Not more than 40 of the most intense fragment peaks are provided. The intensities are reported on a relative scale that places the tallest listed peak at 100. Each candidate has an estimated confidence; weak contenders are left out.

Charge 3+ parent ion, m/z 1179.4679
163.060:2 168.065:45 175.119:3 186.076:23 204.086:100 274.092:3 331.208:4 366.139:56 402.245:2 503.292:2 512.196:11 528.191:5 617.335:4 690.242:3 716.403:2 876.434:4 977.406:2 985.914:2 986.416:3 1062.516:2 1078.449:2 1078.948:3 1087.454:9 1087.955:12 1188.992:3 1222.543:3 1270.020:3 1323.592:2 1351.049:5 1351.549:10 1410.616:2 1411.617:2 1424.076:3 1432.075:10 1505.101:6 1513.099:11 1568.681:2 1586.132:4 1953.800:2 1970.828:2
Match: unknown
Precursor neutral mass: 3535.382 Da

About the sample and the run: Digestion of the proteins employed trypsin. Fragmentation: HCD.